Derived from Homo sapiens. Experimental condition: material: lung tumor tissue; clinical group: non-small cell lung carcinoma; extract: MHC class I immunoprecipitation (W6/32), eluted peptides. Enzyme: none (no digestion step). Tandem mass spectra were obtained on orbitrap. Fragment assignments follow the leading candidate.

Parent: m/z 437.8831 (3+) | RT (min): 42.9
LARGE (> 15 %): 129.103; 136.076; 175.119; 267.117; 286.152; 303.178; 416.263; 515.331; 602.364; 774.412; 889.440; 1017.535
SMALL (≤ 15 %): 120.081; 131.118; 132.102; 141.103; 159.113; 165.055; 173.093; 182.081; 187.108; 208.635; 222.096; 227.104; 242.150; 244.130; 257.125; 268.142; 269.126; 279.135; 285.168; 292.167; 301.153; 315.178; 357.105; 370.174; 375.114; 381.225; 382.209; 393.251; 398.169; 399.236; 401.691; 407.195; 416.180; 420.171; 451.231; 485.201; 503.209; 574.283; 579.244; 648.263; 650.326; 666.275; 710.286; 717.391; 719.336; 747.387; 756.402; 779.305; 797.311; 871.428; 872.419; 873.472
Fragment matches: y1 (175.12); y2 (303.18); y3 (416.26); y3²⁺ (208.64); y4 (515.33); y5 (602.36); y6 (717.39); y7 (774.41); y8 (889.44); y9 (1017.54); b6 (710.29); b7 (797.31); y2-H2O (285.17); y2-NH3 (286.15); y3-NH3 (399.24); y7-H2O (756.40); y8-H2O (871.43); y8-NH3 (872.42); b7-H2O (779.31); a2 (267.12); internal-SV-CO (159.11); internal-SV (187.11); internal-LQ (242.15); internal-KD (244.13); internal-YK (292.17); internal-KDG (301.15); internal-DGDS (375.11); internal-YKD (407.20); internal-KDGD (416.18); Y immonium (136.08)
Possible identities:
- MYKDGDSVLQR: very strong, 99%
Modifications: none
Elemental formula: C55H90N16O19S
Monoisotopic mass: 1310.6289 Da
Precursor error: -1.1 ppm
Matched intensity: 70%
Organism: Homo sapiens
Measured neutral mass: 1310.627 Da